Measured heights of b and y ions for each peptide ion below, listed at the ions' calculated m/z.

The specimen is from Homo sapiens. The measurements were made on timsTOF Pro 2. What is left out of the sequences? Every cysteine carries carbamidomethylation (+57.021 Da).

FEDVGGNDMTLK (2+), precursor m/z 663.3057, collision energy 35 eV
(277.118,61) <b2>
(361.245,36) <y3>
(392.145,100) <b3>
(492.285,27) <y4>
(548.235,34) <b5>
(607.312,17) <y5>
(778.376,35) <y7>
(835.398,65) <y8>
(934.466,23) <y9>
(965.367,28) <b9>
(1049.493,29) <y10>
(1066.415,22) <b10>
(1178.536,17) <y11>

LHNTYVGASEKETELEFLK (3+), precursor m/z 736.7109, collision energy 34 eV
(251.150,100) <b2>
(365.193,50) <b3>
(466.241,54) <b4>
(568.814,59) <y9(2+)>
(629.304,46) <b5>
(649.392,41) <y5>
(676.851,52) <y11(2+)>
(728.373,54) <b6>
(740.880,49) <y13(2+)>
(778.435,72) <y6>
(780.370,60) <b14(2+)>
(785.394,61) <b7>
(856.431,43) <b8>
(871.946,67) <y15(2+)>
(879.482,83) <y7>
(922.470,90) <y16(2+)>
(974.968,71) <b17(2+)>
(979.491,87) <y17(2+)>
(1008.525,53) <y8>

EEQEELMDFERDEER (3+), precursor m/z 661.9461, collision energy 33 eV
(387.151,35) <b3>
(433.204,39) <y3>
(490.725,58) <y7(2+)>
(548.231,35) <y4>
(548.239,13) <y8(2+)>
(613.759,83) <y9(2+)>
(670.301,53) <y10(2+)>
(734.822,30) <y11(2+)>
(799.344,100) <y12(2+)>
(863.373,78) <y13(2+)>
(927.894,58) <y14(2+)>

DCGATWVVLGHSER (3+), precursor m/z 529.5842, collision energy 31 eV
(264.630,8) <y4(2+)>
(276.065,11) <b2>
(293.141,7) <y5(2+)>
(304.162,6) <y2>
(333.086,8) <b3>
(349.683,13) <y6(2+)>
(391.194,20) <y3>
(399.217,11) <y7(2+)>
(404.123,9) <b4>
(448.751,12) <y8(2+)>
(505.171,5) <b5>
(528.253,22) <y4>
(541.791,8) <y9(2+)>
(585.274,100) <y5>
(592.315,7) <y10(2+)>
(627.833,8) <y11(2+)>
(656.344,19) <y12(2+)>
(691.250,8) <b6>
(698.358,88) <y6>
(736.359,4) <y13(2+)>
(790.319,4) <b7>
(797.426,63) <y7>
(889.387,4) <b8>
(896.495,24) <y8>
(1002.471,4) <b9>
(1082.574,5) <y9>
(1183.622,2) <y10>

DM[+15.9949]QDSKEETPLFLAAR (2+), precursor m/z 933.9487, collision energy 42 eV
(391.128,45) <b3>
(577.346,100) <y5>
(593.187,28) <b5>
(721.282,24) <b6>
(888.530,5) <y8>
(1017.573,37) <y9>
(1361.742,38) <y12>

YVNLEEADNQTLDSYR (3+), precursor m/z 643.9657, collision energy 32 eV
(338.182,65) <y2>
(377.182,100) <b3>
(425.214,57) <y3>
(490.266,68) <b4>
(540.241,46) <y4>
(556.254,56) <y9(2+)>
(619.309,25) <b5>
(653.325,77) <y5>
(748.351,49) <b6>
(754.373,36) <y6>
(819.388,35) <b7>
(834.379,50) <y14(2+)>
(882.432,52) <y7>
(934.415,37) <b8>
(996.474,41) <y8>
(1048.458,31) <b9>
(1111.501,24) <y9>
(1311.581,23) <y11>

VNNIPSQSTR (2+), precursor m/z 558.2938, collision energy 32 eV
(276.167,78) <y2>
(328.162,45) <b3>
(441.246,88) <b4>
(578.289,100) <y5>
(675.342,71) <y6>
(753.389,40) <b7>
(788.426,39) <y7>
(902.469,26) <y8>
(1016.512,38) <y9>

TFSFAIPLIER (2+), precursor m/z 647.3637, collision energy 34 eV
(304.162,100) <y2>
(336.155,46) <b3>
(554.261,81) <b5>
(627.382,63) <y5>
(740.466,68) <y6>
(811.504,39) <y7>
(877.482,84) <b8>
(958.572,70) <y8>
(1045.604,46) <y9>

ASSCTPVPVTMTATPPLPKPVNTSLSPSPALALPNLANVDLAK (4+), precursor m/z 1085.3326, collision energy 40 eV
(330.190,82) <y6(2+)>
(584.340,84) <y11(2+)>
(659.372,100) <y6>
(703.308,64) <b7>
(899.429,42) <b9>
(1054.589,63) <y10>
(1232.565,23) <b12>
(1274.661,16) <b25(2+)>
(1404.650,30) <b14>